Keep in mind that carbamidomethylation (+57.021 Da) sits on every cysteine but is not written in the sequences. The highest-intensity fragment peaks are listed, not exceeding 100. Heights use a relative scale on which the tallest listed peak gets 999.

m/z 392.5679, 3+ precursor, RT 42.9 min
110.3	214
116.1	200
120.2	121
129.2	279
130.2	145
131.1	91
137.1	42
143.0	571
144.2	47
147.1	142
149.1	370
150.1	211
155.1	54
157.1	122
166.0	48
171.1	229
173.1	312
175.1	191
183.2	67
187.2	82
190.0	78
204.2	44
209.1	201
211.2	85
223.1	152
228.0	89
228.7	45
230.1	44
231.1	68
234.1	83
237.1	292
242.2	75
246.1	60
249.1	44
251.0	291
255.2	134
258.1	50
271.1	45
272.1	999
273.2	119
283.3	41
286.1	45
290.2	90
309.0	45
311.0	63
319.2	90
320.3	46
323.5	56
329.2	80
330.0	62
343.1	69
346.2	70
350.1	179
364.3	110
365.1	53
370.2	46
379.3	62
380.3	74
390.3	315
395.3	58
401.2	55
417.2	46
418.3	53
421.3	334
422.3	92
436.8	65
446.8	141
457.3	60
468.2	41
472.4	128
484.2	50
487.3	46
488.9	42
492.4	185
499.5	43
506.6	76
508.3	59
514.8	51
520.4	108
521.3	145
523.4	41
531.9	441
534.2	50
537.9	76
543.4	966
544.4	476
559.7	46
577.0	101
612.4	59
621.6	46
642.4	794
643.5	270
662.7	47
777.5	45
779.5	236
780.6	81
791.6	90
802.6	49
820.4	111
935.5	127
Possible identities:
#1 LGLLHVAAEPR, confident, 99%
Mods: none
Calculated mass: 1174.6822 Da
Share of listed intensity explained: 36%
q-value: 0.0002
Observed mass: 1174.682 Da
Residues the ladder does not order: E9-P10
Explained peaks: 175.1 = y1; 401.2 = y3; 472.4 = y4; 543.4 = y5; 642.4 = y6; 779.5 = y7; 390.3 = y7^2+; 446.8 = y8^2+; 531.9 = y10^2+; 171.1 = b2; 255.2 = y2-NH3; 492.4 = b10-H2O^2+; 272.1 = y5^2+ or y2; 643.5 = y6 isotope; 780.6 = y7 isotope

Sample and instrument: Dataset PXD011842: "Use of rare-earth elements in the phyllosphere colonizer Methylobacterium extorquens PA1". This one is from Methylorubrum extorquens PA1. Sample conditions: strain: PA1; material: bacterial cells. The digesting enzyme was trypsin. Instrument = Orbitrap Fusion; fragmentation = HCD. Expect fragment mass errors of up to 0.5 m/z.